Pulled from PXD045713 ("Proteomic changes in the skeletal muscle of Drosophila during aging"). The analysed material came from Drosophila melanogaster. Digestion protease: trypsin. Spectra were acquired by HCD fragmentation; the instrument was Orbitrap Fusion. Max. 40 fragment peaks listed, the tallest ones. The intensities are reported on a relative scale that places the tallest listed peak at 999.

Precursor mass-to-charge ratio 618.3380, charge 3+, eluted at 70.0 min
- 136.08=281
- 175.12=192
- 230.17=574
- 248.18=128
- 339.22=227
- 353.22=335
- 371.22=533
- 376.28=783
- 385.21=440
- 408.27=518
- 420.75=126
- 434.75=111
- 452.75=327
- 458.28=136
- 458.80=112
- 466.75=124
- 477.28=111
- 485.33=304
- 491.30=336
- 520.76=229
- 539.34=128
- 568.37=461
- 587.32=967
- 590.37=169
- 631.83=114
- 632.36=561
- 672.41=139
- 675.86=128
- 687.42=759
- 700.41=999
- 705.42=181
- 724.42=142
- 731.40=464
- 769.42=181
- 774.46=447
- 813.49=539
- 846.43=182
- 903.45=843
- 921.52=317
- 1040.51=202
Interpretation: [TMT6plex]-DLELLHGDGTIVGER
Confidence in the match: 99%
Also possible: n/a
Formula: C77[13C]4H134N21[15N]O27 | Calculated monoisotopic mass: 1851.9893 Da | Explained intensity: 40% | Precursor neutral mass: 1851.992 Da | Order not shown by the fragments: D1-L2, G9-E14
Interpreted peaks:
- 136.08=281 unknown
- 175.12=192 y1
- 230.17=574 whole tag
- 248.18=128 unknown
- 339.22=227 unknown
- 353.22=335 unknown
- 371.22=533 unknown
- 376.28=783 unknown
- 385.21=440 unknown
- 408.27=518 unknown
- 420.75=126 unknown
- 434.75=111 unknown
- 452.75=327 unknown
- 458.28=136 b2
- 458.80=112 unknown
- 466.75=124 unknown
- 477.28=111 unknown
- 485.33=304 unknown
- 491.30=336 unknown
- 520.76=229 y10 2+
- 539.34=128 unknown
- 568.37=461 unknown
- 587.32=967 b3
- 590.37=169 unknown
- 631.83=114 b10-H2O 2+
- 632.36=561 unknown
- 672.41=139 a4
- 675.86=128 unknown
- 687.42=759 unknown
- 700.41=999 b4
- 705.42=181 unknown
- 724.42=142 unknown
- 731.40=464 y7
- 769.42=181 unknown
- 774.46=447 unknown
- 813.49=539 b5
- 846.43=182 y8
- 903.45=843 y9
- 921.52=317 unknown
- 1040.51=202 y10
Probably mixed in: [TMT6plex]-VVGM[Oxidation]HYFSPVDK[TMT6plex] (3+, m/z 618.34): y1 376.28, b3 485.33, y2 491.30, y3 590.37, b4 632.36, y4 687.42, b5 769.42, y5 774.46, y6 921.52